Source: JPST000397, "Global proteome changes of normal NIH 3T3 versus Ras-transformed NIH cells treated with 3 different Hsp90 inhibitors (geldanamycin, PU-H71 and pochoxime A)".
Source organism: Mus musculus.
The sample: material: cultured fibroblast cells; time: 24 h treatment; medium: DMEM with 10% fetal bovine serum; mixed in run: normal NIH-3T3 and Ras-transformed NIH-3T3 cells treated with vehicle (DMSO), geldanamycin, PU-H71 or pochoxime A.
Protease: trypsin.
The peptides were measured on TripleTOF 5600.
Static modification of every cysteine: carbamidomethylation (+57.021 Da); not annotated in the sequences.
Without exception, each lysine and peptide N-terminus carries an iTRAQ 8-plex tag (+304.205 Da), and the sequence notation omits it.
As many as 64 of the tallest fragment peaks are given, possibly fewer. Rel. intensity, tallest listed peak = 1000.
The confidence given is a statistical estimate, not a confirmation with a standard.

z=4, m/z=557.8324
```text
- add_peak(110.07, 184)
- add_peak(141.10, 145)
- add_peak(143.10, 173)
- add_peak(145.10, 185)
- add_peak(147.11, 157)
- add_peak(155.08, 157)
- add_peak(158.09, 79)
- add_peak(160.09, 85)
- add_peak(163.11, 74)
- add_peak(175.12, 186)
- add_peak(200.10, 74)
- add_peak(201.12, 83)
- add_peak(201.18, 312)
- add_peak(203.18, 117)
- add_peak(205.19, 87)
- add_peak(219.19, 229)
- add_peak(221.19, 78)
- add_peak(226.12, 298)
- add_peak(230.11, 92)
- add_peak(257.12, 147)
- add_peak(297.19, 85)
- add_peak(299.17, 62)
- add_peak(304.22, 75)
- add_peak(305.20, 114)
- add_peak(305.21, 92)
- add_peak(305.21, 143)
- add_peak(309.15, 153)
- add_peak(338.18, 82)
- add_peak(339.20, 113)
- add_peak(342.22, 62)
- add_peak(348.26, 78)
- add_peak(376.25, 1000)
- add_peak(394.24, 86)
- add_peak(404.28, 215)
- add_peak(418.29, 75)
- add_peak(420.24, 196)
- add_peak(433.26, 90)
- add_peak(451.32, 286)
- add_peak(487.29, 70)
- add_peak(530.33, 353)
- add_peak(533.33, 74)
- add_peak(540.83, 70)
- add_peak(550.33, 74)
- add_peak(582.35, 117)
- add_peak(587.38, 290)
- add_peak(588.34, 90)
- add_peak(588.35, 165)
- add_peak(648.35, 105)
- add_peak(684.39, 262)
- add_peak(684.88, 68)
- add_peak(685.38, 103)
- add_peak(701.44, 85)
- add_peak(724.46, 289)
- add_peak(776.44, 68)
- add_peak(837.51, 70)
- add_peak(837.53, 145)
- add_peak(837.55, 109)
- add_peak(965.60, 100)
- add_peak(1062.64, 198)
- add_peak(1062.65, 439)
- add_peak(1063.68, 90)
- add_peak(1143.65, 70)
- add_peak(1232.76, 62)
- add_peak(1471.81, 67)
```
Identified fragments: {"y(1) +R": 175.12, "y(5)": 587.38, "y(6) +H": 724.46, "y(7) +L": 837.53, "y(8) +Q": 965.60, "y(9) +P": 1062.64, "y(10)^2+ +L": 588.35, "y(11) +G": 1232.76, "b(1) +A": 376.25, "b(3) +PG": 530.33, "b(5) +PG": 684.39, "y(1)-17": 158.09, "a(1)": 348.26, "int QGL": 299.17, "int PGPG": 309.15, "int LHS": 338.18, "int LPQ": 339.20, "immonium H": 110.07, "whole tag": 305.21}
Assignment: APGPGLAQGLPQLHSLVLR
Estimated probability: 0.99
Not ruled out: -
Modifications: only the fixed ones | Elemental formula: C94[13C]7H170N29[15N]O26 | Calculated monoisotopic mass: 2227.3108 Da | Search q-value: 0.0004 | Stretches of unproven order: P2-G3, P4-G5, L6-Q8, S15-L18